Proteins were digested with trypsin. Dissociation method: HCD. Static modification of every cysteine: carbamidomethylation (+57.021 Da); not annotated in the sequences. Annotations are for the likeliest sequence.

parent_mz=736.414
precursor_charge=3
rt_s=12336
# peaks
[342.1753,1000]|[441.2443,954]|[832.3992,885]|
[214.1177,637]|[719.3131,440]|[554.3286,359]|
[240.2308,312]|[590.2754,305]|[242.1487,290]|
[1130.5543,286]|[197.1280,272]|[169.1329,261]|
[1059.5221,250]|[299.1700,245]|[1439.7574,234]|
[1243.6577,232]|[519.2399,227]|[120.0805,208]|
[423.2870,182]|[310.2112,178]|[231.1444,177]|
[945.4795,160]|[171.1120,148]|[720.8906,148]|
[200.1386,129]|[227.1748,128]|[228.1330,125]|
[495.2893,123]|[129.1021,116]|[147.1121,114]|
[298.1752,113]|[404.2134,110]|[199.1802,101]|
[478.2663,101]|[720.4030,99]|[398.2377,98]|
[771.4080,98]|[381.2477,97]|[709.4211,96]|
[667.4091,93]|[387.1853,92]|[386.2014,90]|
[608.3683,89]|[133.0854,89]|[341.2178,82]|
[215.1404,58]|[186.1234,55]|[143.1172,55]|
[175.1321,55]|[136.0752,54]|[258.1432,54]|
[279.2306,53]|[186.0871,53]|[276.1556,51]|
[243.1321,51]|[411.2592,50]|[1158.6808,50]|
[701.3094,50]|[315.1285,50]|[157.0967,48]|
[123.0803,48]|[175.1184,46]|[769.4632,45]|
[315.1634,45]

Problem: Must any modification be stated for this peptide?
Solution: Yes, the peptide carries carbamylation on the N-terminus.

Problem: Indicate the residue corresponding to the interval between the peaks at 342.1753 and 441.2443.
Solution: They sit 99.0690 apart, and that matches valine (V) (residue mass 99.0684).

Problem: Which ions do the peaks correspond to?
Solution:
y1-H2O	129.1021
y1	147.1121
internal PV-CO	169.1329
internal AN	186.0871
a2	186.1234
internal PV	197.1280
internal LL-CO	199.1802
internal QV-CO	200.1386
b2	214.1177
internal LL	227.1748
internal QV	228.1330
internal LQ	242.1487
internal LE	243.1321
y2-H2O	258.1432
y2	276.1556
internal TPV	298.1752
internal LAN	299.1700
internal PVL	310.2112
internal ADQ	315.1285
internal LQV	341.2178
b3	342.1753
internal PVLA	381.2477
y3-H2O	386.2014
y3-NH3	387.1853
internal VLAN	398.2377
y3	404.2134
internal LTPV	411.2592
b4	441.2443
internal PVLAN	495.2893
y4	519.2399
b5	554.3286
y5	590.2754
b6	667.4091
y6-H2O	701.3094
y6	719.3131
y7	832.3992
y8	945.4795
y9	1059.5221
y10	1130.5543
y11	1243.6577
y13	1439.7574

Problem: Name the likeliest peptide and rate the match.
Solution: (carb)-GLQVLLTPVLANILEADQEK (99%)

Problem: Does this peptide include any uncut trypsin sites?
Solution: Zero.

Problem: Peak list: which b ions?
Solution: b2, b3, b4, b5 and b6.

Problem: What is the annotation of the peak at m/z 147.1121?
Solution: m/z: 147.1121 | Ion: y1 | Description: the last residue (K), charge 1+

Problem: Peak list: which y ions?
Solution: y1, y2, y3, y4, y5, y6, y7, y8, y9, y10, y11 and y13.